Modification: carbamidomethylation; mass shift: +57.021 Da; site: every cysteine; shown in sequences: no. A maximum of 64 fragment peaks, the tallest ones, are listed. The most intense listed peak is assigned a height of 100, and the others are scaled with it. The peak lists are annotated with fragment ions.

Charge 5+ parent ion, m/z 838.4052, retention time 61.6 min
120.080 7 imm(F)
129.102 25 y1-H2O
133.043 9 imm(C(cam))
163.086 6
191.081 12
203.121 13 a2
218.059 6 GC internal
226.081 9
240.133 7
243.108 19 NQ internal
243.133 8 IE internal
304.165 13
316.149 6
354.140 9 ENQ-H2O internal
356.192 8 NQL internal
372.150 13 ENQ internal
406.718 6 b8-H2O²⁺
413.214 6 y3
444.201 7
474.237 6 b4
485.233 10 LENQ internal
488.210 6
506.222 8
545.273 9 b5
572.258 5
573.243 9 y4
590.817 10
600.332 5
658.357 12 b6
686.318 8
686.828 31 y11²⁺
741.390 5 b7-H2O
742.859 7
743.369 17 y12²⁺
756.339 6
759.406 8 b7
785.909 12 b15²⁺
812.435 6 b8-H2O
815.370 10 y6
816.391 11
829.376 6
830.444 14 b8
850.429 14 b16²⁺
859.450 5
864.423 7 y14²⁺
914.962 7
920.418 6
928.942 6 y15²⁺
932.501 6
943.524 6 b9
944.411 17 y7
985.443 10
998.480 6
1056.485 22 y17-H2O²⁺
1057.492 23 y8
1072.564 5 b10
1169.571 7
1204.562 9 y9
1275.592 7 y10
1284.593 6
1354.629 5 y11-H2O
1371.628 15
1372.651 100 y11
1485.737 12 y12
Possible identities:
  MVKDALTAIEKPTGDEQSSGCLENQLPAFLEELCHEK 99%
Chemical formula: C178H287N47O63S3
Calculated monoisotopic mass: 4186.9861 Da
Mass error: +0.8 ppm
Bond coverage: 20 of 36
Protein match: Alpha-fetoprotein (AFP, P02771)
Location: 66-102
Residues the ladder does not order: M1-D4, K11-D15, Q17-L22, N24-Q25, E32-L33, H35-K37

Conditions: Species sampled: Homo sapiens. Sample conditions: clinical group: histologically normal; time: fetal; material: testis; extract: basic reversed-phase peptide fractionation; method: basic reversed-phase fractionation, LTQ Orbitrap Elite; fraction: 11. Proteins were subjected to digestion with trypsin. Fragmentation by HCD.